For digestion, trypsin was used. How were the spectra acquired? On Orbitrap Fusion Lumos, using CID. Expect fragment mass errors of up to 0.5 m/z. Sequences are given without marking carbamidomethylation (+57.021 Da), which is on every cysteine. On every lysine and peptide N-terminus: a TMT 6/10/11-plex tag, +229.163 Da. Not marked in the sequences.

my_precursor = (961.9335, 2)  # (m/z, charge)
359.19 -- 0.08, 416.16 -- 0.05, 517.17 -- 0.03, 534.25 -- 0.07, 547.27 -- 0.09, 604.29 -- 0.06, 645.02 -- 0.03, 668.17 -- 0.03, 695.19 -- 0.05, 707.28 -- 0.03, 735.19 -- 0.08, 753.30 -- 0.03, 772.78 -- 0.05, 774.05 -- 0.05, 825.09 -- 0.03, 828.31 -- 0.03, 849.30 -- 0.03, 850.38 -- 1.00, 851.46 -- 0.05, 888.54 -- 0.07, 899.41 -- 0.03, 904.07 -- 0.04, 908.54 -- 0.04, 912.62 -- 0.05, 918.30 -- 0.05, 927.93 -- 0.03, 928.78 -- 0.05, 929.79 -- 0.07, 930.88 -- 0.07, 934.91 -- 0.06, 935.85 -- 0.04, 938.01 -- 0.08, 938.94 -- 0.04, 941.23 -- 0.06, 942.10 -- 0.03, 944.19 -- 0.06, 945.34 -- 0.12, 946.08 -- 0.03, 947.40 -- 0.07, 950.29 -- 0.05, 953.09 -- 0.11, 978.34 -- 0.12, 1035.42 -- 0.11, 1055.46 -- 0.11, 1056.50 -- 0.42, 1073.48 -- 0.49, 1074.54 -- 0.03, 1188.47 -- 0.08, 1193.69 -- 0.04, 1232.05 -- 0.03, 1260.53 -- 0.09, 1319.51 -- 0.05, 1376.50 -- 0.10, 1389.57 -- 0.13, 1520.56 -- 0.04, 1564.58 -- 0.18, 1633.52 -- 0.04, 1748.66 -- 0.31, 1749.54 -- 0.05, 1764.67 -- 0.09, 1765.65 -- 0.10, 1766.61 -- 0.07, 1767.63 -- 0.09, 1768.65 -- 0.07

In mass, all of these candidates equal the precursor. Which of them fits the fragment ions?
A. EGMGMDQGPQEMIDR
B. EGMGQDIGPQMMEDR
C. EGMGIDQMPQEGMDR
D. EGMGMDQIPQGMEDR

Option A. A count of matched b and y ions gives 21 for A, 9 for B, 11 for C and 15 for D.

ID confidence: 0.99
Fragment annotation: y4 (534.25) | y7 (888.54) | y8 (945.34) | y9 (1073.48) | y10 (1188.47) | y11 (1319.51) | y12 (1376.50) | y14 (1564.58) | b1 (359.19) | b2 (416.16) | b3 (547.27) | b4 (604.29) | b5 (735.19) | b6 (850.38) | b7 (978.34) | b8 (1035.42) | b10 (1260.53) | b11 (1389.57) | b12 (1520.56) | b14 (1748.66) | y4-17 (517.17) | y9-18 (1055.46) | y9-17 (1056.50) | a5 (707.28) | prec-18^2 (953.09) | b6 iso1 (851.46) | y9 iso1 (1074.54) | b14 iso1 (1749.54)